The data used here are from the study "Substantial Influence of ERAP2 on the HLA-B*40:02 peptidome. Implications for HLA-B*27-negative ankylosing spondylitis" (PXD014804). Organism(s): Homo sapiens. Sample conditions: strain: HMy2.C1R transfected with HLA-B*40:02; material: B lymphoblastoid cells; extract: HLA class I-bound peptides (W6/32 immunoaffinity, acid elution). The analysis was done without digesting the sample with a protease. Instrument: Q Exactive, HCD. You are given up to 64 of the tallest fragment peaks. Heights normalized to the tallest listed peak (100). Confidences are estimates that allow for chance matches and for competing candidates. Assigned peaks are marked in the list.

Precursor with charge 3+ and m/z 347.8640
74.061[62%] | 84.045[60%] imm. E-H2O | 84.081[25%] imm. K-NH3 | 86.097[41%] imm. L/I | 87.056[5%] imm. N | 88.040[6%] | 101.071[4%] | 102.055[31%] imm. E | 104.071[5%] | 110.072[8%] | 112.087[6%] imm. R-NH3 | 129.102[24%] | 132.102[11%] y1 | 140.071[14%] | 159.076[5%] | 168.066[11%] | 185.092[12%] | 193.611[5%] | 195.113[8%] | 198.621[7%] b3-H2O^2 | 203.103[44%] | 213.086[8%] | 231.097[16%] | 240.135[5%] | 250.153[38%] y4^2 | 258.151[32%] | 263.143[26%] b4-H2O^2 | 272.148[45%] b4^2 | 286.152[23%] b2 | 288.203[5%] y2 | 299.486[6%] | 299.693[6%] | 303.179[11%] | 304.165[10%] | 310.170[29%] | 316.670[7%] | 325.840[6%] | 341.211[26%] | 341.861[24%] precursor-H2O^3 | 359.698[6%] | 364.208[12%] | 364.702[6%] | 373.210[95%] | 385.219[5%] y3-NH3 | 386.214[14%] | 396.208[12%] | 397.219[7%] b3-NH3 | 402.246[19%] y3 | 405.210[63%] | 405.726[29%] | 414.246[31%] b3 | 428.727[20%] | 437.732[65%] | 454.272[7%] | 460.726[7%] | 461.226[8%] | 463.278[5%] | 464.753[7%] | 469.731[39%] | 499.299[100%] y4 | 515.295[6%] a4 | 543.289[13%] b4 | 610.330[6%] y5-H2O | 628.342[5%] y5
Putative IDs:
1) REKEPNRL - 0.99
Mods: none; Molecular formula: C43H76N16O14; Monoisotopic mass: 1040.5727 Da; Share of listed intensity explained: 41%; Protein: Kinetochore protein NDC80 homolog (NDC80, O14777); Protein positions: 286-293; Measured neutral mass: 1040.570 Da; Order not shown by the fragments: R1-E2